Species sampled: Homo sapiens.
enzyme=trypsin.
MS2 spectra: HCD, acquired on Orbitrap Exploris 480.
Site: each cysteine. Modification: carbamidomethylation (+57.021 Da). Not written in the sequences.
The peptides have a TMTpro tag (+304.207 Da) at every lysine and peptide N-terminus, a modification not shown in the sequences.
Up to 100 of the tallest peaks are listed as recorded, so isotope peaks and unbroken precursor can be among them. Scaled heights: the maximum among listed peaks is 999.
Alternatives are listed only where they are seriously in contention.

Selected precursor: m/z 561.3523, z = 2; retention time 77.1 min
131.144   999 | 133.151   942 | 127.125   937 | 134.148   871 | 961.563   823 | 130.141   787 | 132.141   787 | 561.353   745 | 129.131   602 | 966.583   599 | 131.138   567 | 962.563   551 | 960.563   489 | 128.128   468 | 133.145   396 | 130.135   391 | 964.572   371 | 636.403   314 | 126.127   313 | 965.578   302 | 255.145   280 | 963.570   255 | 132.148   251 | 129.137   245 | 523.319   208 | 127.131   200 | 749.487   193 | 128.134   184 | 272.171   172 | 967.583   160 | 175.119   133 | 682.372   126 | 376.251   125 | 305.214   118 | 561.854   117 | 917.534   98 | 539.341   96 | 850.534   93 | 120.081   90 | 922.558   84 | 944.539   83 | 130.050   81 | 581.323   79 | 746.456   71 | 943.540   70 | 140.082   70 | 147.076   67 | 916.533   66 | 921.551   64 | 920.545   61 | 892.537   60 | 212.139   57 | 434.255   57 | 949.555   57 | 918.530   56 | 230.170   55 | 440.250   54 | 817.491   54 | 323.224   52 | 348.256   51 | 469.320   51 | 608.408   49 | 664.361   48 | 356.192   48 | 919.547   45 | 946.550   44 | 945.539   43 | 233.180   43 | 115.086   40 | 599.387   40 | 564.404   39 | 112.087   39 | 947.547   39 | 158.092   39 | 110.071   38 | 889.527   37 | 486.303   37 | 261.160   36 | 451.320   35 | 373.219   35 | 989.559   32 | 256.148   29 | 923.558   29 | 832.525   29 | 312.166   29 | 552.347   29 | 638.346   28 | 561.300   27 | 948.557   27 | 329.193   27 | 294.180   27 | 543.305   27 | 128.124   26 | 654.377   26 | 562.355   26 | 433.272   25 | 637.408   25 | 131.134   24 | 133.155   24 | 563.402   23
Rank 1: AFLLTPR [0.99]
Modified residues: only the fixed ones
Calculated monoisotopic mass: 1120.6929 Da
Precursor mass error: -2.6 ppm
Share of listed intensity explained: 67%
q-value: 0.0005
Protein match: Apolipoprotein M (APOM, O95445)
Residues: 172-178
Protein's organism: Homo sapiens
Precursor neutral mass: 1120.690 Da
Ion assignments:
112.087 → immonium R-NH3
120.081 → immonium F
126.127 → reporter
127.125 → reporter
127.131 → reporter
128.124 → reporter
128.128 → reporter
128.134 → reporter
129.131 → reporter
129.137 → reporter
130.135 → reporter
130.141 → reporter
131.134 → reporter
131.138 → reporter
131.144 → reporter
132.141 → reporter
132.148 → reporter
133.145 → reporter
133.151 → reporter
133.155 → reporter
134.148 → reporter
158.092 → y1-NH3
175.119 → y1
255.145 → y2-NH3
256.148 → y2-NH3 M+1
272.171 → y2
305.214 → whole tag
348.256 → a1
356.192 → y3-NH3
373.219 → y3
376.251 → b1
486.303 → y4
523.319 → b2
552.347 → precursor-H2O(2+)
561.353 → precursor(2+)
561.854 → precursor(2+) M+1
562.355 → precursor(2+) M+2
599.387 → y5
608.408 → a3
636.403 → b3
637.408 → b3 M+1
746.456 → y6
749.487 → b4
832.525 → b5-H2O
850.534 → b5